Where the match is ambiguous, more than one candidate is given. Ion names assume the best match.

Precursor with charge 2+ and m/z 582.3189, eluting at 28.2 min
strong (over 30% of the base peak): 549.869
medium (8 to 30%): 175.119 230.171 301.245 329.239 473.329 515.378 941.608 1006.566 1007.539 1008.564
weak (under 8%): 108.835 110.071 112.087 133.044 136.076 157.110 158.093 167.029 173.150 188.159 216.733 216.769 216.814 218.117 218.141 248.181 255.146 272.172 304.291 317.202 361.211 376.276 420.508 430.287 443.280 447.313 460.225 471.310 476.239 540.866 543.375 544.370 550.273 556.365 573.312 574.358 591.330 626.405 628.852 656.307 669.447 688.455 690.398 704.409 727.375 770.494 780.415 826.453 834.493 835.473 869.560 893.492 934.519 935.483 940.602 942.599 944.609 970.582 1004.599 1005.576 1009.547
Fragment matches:
112.087,immonium R-NH3
136.076,immonium Y
157.110,y(1)-H2O+
158.093,y(1)-NH3+
175.119,y(1)+
230.171,tag ion
317.202,a(1)+
460.225,b(2)+
573.312,b(3)+
591.330,y(5)+
704.409,y(6)+
727.375,b(5)+
826.453,b(6)+
Candidates, best first: {"[TMT6plex]-DDLPGVYR": "very likely, 90%"}
Modifications: a TMT 6/10/11-plex tag on the N-terminus
Bonds covered: 5 of 7
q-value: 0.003
Taxon: Rattus norvegicus

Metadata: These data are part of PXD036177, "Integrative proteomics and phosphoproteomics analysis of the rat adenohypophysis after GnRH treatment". The sample was sourced from Rattus norvegicus. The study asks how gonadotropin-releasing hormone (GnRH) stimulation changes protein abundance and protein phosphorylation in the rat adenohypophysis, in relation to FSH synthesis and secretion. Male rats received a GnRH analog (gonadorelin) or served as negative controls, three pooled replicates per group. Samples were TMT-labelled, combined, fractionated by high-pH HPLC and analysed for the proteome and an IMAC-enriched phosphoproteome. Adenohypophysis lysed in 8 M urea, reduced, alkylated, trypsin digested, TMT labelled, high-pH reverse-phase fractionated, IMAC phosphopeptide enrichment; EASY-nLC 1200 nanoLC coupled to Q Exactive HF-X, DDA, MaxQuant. Sample conditions: material: adenohypophysis; multiplexed conditions: negative control and GnRH (gonadorelin) treated. Proteins were subjected to digestion with trypsin. The fragmentation method was HCD.